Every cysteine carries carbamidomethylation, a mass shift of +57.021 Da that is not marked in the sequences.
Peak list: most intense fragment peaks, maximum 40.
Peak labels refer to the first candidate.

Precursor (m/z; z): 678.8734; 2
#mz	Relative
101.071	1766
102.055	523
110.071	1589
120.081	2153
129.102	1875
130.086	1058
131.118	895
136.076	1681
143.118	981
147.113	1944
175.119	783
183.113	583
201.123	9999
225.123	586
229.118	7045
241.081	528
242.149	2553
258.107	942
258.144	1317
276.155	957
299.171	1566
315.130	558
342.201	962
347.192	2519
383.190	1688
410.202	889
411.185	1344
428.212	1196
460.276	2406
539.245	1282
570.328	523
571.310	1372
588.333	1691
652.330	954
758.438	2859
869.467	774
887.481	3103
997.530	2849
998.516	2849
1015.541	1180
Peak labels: 201.123: a2 | 229.118: b2 | 887.481: y8 | 758.438: y7 | 997.530: y9-H2O | 998.516: y9-NH3 | 242.149: internal IQ | 347.192: y3 | 460.276: y4 | 147.113: y1 | 129.102: y1-H2O | 101.071: Imm-Q | 588.333: y5 | 299.171: internal GIQ | 571.310: y5-NH3 | 258.144: y2-H2O | 428.212: internal IQEG | 1015.541: y9 | 130.086: y1-NH3 | 342.201: b3 | 276.155: y2 | 258.107: internal QE | 869.467: y8-H2O | 315.130: internal QEG | 102.055: Imm-E | 570.328: y5-H2O
Proposed sequence: DLIQEGIQLAEK
Confidence in the match: confident, 99%
Competing matches: none
Formula: C59H101N15O21; Mass error: +1.9 ppm; Share of listed intensity explained: 78%; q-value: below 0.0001; Protein: Dolichyl-diphosphooligosaccharide--protein glycosyltransferase subunit 1 (A0A3Q0KK07); Protein positions: 531-542; Precursor neutral mass: 1355.732 Da; Residues whose order the peaks leave open: D1-L2, G6-I7

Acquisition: In terms of species, the sample is from Schistosoma mansoni. Sample details: material: male posterior third (back end); time: adult, 45 days after mouse infection; sex: male. Protein cleavage by trypsin.